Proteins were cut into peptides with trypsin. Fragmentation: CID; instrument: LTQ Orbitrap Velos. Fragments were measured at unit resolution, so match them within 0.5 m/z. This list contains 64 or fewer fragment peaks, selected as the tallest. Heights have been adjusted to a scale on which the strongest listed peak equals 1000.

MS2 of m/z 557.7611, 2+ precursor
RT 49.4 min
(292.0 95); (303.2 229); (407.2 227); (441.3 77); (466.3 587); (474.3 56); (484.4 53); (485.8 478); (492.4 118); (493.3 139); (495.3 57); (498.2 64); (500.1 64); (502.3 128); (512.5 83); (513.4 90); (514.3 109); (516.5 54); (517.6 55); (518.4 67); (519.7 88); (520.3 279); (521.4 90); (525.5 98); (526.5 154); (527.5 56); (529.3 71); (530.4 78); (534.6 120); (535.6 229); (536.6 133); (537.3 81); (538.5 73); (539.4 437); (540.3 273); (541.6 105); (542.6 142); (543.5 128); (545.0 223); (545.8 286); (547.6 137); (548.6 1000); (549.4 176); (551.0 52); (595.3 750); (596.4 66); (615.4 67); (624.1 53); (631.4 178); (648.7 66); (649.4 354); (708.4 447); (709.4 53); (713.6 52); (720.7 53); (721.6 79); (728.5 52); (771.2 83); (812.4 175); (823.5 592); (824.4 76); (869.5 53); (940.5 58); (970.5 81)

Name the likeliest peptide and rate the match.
{"SGFDLEYGAR": "99%"}

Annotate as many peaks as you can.
303.2 y_3 | 407.2 b_4 | 466.3 y_4 | 485.8 y_8^2 | 502.3 b_5-H2O | 514.3 y_9^2 | 520.3 b_5 | 521.4 b_5 M+1 | 548.6 prec-H2O^2 | 595.3 y_5 | 596.4 y_5 M+1 | 631.4 b_6-H2O | 649.4 b_6 | 708.4 y_6 | 709.4 y_6 M+1 | 812.4 b_7 | 823.5 y_7 | 824.4 y_7 M+1 | 869.5 b_8 | 940.5 b_9 | 970.5 y_8

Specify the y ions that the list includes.
y3, y4, y5, y6, y7, y8 and y9.

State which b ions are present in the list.
b4, b5, b6, b7, b8 and b9.

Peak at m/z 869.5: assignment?
Ion b_8 is the peak at m/z 869.5: the first 8 residues (SGFDLEYG), charge 1+.